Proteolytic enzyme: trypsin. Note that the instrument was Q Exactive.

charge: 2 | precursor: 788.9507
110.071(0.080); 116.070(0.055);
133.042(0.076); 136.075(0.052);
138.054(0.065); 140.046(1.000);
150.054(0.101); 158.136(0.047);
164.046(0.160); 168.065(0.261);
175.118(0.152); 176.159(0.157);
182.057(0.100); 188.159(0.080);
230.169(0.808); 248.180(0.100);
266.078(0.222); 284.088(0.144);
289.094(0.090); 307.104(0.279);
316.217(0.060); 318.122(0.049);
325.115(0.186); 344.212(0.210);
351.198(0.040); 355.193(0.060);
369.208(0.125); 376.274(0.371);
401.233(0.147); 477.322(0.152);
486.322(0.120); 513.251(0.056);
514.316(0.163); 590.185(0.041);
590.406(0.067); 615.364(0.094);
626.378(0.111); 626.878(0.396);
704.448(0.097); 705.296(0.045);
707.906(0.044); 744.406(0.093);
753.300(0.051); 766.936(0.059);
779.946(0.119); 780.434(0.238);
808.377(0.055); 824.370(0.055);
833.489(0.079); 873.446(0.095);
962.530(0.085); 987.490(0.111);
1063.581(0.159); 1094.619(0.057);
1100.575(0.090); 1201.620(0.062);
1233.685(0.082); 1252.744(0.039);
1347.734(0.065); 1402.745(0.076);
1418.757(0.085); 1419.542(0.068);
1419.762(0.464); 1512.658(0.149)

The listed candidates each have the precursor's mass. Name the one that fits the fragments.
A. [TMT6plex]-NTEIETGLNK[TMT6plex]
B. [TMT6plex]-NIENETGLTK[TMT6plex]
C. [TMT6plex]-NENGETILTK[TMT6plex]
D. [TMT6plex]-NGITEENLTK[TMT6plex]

Candidate D. Per candidate, the matched b and y ions number 4 for A, 8 for B, 8 for C and 17 for D.

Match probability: 99%
Ions assigned:
y1: 376.274
y2: 477.322
y3: 590.406
y4: 704.448
y5: 833.489
y6: 962.530
y7: 1063.581
y9: 1233.685
b1: 344.212
b2: 401.233
b3: 514.316
b4: 615.364
b5: 744.406
b6: 873.446
b7: 987.490
b8: 1100.575
b9: 1201.620
a1: 316.217
a3: 486.322
precursor-H2O^2: 779.946
precursor-NH3^2: 780.434
tag ion: 230.169